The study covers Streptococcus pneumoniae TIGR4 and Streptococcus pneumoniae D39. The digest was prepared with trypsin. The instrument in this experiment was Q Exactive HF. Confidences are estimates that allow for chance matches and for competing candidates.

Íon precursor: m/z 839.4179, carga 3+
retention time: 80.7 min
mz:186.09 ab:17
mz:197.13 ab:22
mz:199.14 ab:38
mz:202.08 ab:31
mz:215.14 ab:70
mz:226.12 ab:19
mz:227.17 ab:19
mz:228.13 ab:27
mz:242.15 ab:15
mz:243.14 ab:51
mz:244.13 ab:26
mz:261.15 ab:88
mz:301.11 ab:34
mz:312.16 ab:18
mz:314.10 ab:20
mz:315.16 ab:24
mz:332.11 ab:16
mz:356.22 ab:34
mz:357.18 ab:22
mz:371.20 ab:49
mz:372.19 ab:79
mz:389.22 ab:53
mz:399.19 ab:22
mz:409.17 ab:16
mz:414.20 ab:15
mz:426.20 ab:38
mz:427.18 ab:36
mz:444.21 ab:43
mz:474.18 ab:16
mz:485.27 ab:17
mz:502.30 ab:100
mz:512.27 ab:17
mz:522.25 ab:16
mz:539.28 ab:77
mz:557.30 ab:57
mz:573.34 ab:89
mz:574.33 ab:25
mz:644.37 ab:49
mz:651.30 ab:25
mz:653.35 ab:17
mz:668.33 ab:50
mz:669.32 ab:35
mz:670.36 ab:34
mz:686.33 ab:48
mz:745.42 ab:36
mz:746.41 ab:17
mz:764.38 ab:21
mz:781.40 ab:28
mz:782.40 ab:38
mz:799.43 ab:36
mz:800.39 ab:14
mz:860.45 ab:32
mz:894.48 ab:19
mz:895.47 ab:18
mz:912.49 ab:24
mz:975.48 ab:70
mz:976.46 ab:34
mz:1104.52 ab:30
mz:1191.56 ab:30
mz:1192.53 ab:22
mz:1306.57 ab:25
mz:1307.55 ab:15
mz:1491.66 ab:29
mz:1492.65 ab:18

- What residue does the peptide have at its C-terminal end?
  K = lysine.

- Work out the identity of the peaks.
  261.15	y2
389.22	y3
502.30	y4
573.34	y5
644.37	y6
745.42	y7
860.45	y8
975.48	y9
1104.52	y10
1191.56	y11
1306.57	y12
1491.66	y15
444.21	b4
557.30	b5
686.33	b6
799.43	b7
912.49	b8
244.13	y2-NH3
372.19	y3-NH3
485.27	y4-NH3
243.14	y4-NH3 2+
312.16	b3-H2O
426.20	b4-H2O
427.18	b4-NH3
539.28	b5-H2O
668.33	b6-H2O
669.32	b6-NH3
781.40	b7-H2O
782.40	b7-NH3
894.48	b8-H2O
895.47	b8-NH3
215.14	a2
186.09	internal-GGA
202.08	internal-SN
227.17	internal-IL
228.13	internal-NL
242.15	internal-LQ
301.11	internal-GGAD
314.10	internal-DSE-H2O
315.16	internal-ISN
332.11	internal-DSE
356.22	internal-LEI

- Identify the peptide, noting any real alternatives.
  1. EISNLEILLGGADSEDDTAALQNK: 0.99

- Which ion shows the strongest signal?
  At m/z 502.30: y4, corresponding to the last 4 residues (LQNK), charge 1+.

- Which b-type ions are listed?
  b4, b5, b6, b7 and b8.